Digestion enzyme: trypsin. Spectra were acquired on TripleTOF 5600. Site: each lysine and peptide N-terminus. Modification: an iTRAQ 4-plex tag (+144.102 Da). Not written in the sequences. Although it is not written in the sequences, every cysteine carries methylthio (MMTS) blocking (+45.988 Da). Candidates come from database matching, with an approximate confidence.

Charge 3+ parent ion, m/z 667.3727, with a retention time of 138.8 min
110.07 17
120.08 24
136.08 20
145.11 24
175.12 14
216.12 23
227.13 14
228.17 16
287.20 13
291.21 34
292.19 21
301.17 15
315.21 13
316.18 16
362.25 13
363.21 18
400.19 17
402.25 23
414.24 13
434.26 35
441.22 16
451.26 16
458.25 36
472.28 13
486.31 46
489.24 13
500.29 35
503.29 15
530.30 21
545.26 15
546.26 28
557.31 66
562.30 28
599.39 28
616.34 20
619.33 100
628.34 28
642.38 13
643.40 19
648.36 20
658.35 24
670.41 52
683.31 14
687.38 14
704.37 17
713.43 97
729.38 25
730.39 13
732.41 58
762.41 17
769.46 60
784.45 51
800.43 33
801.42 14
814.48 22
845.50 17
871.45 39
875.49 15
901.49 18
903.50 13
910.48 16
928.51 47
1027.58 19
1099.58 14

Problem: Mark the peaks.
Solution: 175.12 = y1 +R, 503.29 = y4 +SQL, 713.43 = y6 +PL, 814.48 = y7 +T, 928.51 = y8 +N, 1027.58 = y9 +V, 363.21 = b2 +FA, 434.26 = b3 +A, 562.30 = b4 +Q, 619.33 = b5 +G, 732.41 = b6 +L, 845.50 = b7 +L, 120.08 = Imm-F

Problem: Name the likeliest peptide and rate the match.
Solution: FAAQGLLQVNTPLSQLR [99%]

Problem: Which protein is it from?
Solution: Type-4 uracil-DNA glycosylase (DN052_10720, A0A2W1K2T4), residues 246 to 262.

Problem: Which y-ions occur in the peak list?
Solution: y1, y4, y6, y7, y8 and y9.

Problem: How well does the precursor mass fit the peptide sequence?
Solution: Calculation gives m/z 667.3852, hence an error of -18.7 ppm.